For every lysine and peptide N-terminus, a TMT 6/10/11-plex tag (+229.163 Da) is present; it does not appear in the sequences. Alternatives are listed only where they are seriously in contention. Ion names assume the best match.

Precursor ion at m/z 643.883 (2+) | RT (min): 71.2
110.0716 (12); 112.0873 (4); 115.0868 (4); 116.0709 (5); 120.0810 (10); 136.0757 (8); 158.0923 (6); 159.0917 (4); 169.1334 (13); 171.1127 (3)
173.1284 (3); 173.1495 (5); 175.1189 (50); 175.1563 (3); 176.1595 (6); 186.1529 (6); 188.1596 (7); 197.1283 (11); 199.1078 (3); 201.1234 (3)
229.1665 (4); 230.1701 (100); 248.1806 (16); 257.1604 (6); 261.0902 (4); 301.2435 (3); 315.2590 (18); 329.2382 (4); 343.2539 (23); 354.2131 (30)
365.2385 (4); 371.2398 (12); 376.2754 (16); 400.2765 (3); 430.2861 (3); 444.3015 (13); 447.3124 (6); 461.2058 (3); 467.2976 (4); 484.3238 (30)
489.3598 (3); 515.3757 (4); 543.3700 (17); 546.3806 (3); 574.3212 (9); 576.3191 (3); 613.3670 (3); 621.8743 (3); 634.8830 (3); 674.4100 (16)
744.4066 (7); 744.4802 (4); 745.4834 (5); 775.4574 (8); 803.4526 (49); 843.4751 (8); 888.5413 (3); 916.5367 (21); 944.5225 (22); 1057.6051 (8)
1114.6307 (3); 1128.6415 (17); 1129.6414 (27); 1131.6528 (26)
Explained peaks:
| m/z | ion |
|---|---|
| 175.1189 | y1 +R |
| 371.2398 | y3 +PV |
| 484.3238 | y4 +L |
| 613.3670 | y5 +E |
| 744.4066 | y6 +M |
| 843.4751 | y7 +V |
| 944.5225 | y8 +T |
| 343.2539 | b1 +L |
| 444.3015 | b2 +T |
| 543.3700 | b3 +V |
| 674.4100 | b4 +M |
| 803.4526 | b5 +E |
| 916.5367 | b6 +L |
| 158.0923 | y1-NH3 |
| 257.1604 | y2-NH3 |
| 354.2131 | y3-NH3 |
| 467.2976 | y4-NH3 |
| 315.2590 | a1 |
| 515.3757 | a3 |
| 775.4574 | a5 |
| 888.5413 | a6 |
| 634.8830 | p-H2O++ |
| 169.1334 | internal PV-CO |
| 173.1284 | internal TV-CO |
| 197.1283 | internal PV |
| 201.1234 | internal TV |
| 261.0902 | internal ME |
| 461.2058 | internal TVME |
| 112.0873 | imm. R-NH3 |
| 230.1701 | cleaved tag |
Putative IDs:
  LTVMELPVR (prob. 99%)
Molecular formula: C55[13C]4H104N13[15N]O15S
Monoisotopic mass: 1285.7631 Da
Explained intensity: 67%
Bonds covered: 7 of 8
Species: Equus caballus
Observed mass: 1285.751 Da

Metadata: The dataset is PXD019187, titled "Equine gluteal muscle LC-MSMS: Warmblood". The material is from Equus caballus. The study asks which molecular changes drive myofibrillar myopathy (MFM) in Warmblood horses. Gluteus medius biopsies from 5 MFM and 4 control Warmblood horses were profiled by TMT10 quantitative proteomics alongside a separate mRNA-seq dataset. Recorded for this sample: strain: Warmblood; material: gluteus medius muscle; mixed groups: myofibrillar myopathy and control horses in one TMT10 set; extract: RIPA buffer protein extract, tryptic peptides. Proteolytic enzyme: trypsin. Acquired on Q Exactive HF.